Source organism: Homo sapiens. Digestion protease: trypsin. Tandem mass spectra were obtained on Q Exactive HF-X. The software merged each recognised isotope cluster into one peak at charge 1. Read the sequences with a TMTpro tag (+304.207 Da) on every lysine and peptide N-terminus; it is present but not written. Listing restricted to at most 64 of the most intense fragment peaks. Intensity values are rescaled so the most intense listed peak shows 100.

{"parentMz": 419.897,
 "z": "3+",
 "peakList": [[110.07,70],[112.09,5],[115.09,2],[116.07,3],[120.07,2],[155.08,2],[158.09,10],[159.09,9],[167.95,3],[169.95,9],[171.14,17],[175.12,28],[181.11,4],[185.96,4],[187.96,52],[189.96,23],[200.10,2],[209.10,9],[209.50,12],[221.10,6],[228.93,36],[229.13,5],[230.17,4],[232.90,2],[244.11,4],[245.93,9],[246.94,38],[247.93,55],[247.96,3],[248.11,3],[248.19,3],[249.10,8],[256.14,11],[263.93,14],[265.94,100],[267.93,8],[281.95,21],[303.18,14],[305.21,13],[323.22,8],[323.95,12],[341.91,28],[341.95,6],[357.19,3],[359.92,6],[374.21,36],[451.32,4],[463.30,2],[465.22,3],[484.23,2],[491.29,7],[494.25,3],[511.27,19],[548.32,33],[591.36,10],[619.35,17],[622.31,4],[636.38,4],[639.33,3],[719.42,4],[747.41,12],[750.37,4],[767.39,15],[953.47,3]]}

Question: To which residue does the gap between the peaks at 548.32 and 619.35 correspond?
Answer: Here the gap is 71.03, a match for alanine (A) with its residue mass of 71.04.

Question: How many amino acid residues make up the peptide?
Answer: It contains 9 residues.

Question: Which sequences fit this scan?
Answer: WGAQHAGAR - secure

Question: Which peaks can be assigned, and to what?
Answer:
110.07 → immonium H
112.09 → immonium R-NH3
158.09 → y1-NH3
159.09 → immonium W
175.12 → y1
200.10 → int(AGA)
229.13 → y2-NH3
256.14 → y5^2
303.18 → y3
305.21 → whole tag
357.19 → y4-NH3
374.21 → y4
463.30 → a1
491.29 → b1
494.25 → y5-NH3
511.27 → y5
548.32 → b2
591.36 → a3
619.35 → b3
622.31 → y6-NH3
639.33 → y6
719.42 → a4
747.41 → b4
750.37 → y8-NH3
767.39 → y8

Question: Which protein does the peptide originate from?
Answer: Plasmanylethanolamine desaturase 1 (PEDS1, A5PLL7), residues 24 to 32.

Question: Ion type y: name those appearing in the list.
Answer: y1, y3, y4, y5, y6 and y8.